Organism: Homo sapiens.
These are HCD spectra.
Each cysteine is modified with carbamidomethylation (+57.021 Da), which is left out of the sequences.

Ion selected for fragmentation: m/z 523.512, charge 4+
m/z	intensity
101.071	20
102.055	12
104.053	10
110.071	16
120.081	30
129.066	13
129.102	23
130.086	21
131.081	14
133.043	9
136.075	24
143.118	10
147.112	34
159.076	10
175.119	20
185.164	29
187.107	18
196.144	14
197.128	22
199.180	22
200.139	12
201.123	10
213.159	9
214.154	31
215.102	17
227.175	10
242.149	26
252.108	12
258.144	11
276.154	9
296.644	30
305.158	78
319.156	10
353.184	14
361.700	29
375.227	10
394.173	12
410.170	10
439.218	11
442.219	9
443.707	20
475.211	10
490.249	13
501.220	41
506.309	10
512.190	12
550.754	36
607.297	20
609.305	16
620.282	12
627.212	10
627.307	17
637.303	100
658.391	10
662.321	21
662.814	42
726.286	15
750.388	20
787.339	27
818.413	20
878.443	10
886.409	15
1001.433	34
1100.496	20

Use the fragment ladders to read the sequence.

The precursor m/z of 523.512 at charge 4+ translates to a neutral mass of 2090.019 Da.

With water plus a proton (19.018) as the starting point, the y ladder from the C-terminus reads:
y1 147.112: +128.094 = K
y2 276.154: +129.042 = E
y3 375.227: +99.073 = V
y4 490.249: +115.022 = D
y5 627.307: +137.058 = H
y6 787.339: +160.032 = C(+57.02)
y7 886.409: +99.070 = V
y8 1001.433: +115.024 = D
y9 1100.496: +99.063 = V
Last y -> MH+ (whole peptide): 990.53 = an unread stretch

b series from the N-terminal end, starting value H+ (1.007):
b2 159.076: +158.069 = a gap that may be A + S, or G + T (this step gives no order)
b(n) 637.303: +478.227 = an unread stretch
b(n) 750.388: +113.085 = L/I
b(n) 878.443: +128.055 = Q

Between the cleavages of b 878.443 and y 1100.496, by the precursor mass: 113.09 = L/I

So far the sequence reads [gap 158.069][gap 478.227]LQLVDVCHDVEK, with masses in place of the unread parts. Mass does not tell L from I, so L stands for either.

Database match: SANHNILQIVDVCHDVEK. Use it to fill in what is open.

SA weighs 158.069, for the gap of 158.069.
NHNI weighs 478.229, for the gap of 478.227.
Whole peptide: calculated 2090.021 Da, measured 2090.019.

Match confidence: 0.99
Matched peaks:
147.112 → y1
276.154 → y2
375.227 → y3
490.249 → y4
627.307 → y5
787.339 → y6
394.173 → y6 2+
886.409 → y7
443.707 → y7 2+
1001.433 → y8
501.220 → y8 2+
1100.496 → y9
550.754 → y9 2+
607.297 → y10 2+
159.076 → b2
637.303 → b6
319.156 → b6 2+
750.388 → b7
878.443 → b8
129.102 → y1-H2O
130.086 → y1-NH3
258.144 → y2-H2O
662.321 → y11-H2O 2+
662.814 → y11-NH3 2+
620.282 → b6-NH3
131.081 → a2
609.305 → a6
185.164 → int IV-CO
187.107 → int VD-CO
199.180 → int IL-CO
213.159 → int IV
214.154 → int LQ-CO
215.102 → int VD
227.175 → int IL
242.149 → int LQ
252.108 → int NH
512.190 → int DVCH
101.071 → imm Q
102.055 → imm E
110.071 → imm H
133.043 → imm C(cam)